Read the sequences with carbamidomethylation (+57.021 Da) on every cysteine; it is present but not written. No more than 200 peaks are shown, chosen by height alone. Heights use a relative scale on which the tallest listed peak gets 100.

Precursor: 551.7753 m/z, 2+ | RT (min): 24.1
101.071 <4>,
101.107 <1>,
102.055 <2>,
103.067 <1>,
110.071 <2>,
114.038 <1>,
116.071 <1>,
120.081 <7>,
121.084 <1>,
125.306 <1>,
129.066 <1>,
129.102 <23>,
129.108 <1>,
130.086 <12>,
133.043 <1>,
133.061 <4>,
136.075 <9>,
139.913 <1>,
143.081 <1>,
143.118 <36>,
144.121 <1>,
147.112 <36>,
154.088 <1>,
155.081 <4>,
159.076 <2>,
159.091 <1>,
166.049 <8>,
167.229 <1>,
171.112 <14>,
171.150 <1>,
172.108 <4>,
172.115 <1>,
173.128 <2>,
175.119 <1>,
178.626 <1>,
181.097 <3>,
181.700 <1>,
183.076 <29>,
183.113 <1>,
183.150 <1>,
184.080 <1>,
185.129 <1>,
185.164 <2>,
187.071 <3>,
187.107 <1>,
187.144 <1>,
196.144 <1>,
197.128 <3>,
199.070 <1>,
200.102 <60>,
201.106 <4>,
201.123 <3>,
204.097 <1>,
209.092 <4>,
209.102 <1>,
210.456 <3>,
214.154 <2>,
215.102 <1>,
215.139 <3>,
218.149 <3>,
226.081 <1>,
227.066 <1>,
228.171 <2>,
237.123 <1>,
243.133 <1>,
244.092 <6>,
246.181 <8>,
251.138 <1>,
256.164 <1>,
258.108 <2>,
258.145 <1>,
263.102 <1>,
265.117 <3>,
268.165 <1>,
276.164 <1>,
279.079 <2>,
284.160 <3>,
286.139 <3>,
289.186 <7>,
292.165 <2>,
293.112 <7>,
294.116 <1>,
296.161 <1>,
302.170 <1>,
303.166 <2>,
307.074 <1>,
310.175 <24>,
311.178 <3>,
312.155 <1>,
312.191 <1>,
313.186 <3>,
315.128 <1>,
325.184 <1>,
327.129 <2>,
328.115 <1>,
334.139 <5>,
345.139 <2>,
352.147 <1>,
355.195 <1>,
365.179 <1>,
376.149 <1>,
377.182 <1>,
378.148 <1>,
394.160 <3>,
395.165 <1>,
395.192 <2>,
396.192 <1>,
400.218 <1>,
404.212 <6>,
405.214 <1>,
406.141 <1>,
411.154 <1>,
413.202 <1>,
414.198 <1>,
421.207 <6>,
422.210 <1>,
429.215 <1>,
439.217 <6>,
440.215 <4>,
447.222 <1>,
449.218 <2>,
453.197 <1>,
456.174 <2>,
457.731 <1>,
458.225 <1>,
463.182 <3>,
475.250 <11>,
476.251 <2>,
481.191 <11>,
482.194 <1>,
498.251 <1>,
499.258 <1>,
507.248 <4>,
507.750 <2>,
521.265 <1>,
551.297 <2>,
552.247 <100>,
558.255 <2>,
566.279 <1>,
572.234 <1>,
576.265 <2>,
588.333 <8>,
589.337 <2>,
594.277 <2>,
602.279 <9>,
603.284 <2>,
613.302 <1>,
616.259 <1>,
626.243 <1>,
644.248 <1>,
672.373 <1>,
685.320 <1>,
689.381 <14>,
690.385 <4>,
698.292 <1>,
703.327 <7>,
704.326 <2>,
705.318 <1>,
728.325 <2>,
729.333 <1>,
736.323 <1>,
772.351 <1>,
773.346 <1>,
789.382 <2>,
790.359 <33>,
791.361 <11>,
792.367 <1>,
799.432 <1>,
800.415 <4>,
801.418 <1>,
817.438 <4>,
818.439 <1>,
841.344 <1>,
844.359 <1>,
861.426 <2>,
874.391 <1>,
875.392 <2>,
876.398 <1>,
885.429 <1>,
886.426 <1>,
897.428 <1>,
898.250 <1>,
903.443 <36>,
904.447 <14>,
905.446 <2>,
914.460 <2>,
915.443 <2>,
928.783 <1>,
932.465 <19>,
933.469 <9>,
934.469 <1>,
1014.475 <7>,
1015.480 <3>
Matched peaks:
200.10 b2
903.44 y7
147.11 y1
790.36 y6
183.08 b2-NH3
310.18 y2
129.10 y1-H2O
904.45 y7 iso1
130.09 y1-NH3
481.19 internal STYE
791.36 y6 iso1
602.28 y4
136.08 Imm-Y
1014.48 y8-NH3
293.11 internal YE
703.33 y5
421.21 y3-H2O
439.22 y3
334.14 internal STY-H2O
172.11 a2
101.07 Imm-Q
201.11 b2 iso1
507.25 y8-H2O^2+
394.16 internal TYE
201.12 internal IS
1015.48 y8-NH3 iso1
265.12 internal TY
284.16 internal IST-H2O
311.18 y2 iso1
313.19 b3
704.33 y5 iso1
292.17 y2-H2O
905.45 y7 iso2
456.17 internal YEY
603.28 y4 iso1
507.75 y8-H2O^2+ iso1
173.13 internal IS-CO
102.06 Imm-E
237.12 internal TY-CO
482.19 internal STYE iso1
885.43 y7-H2O
772.35 y6-H2O
101.11 Imm-K
400.22 b4
376.15 internal TYE-H2O
352.15 internal STY
685.32 y5-H2O
792.37 y6 iso2
422.21 y3-H2O iso1
886.43 y7-H2O iso1
296.16 b3-NH3
184.08 b2-NH3 iso1
183.11 internal IS-H2O
294.12 internal YE iso1
395.17 internal TYE iso1
302.17 internal IST
Sequences that fit:
1) AQISTYEYK [99%]
Elemental formula: C50H75N11O17
Mass error: +1.6 ppm
From protein: GPI-anchored protein pfl2 (LOC116288024, A0A6P8H562)
Residues: 193-201
Neutral mass: 1101.536 Da

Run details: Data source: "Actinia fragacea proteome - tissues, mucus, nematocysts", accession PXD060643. Organism(s): Actinia fragacea. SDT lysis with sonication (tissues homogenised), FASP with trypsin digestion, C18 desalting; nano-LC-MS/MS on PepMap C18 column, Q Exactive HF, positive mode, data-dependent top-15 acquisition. Recorded for this sample: extract: SDT buffer protein extract, trypsin digest. Digest: trypsin. The instrument used was Q Exactive HF.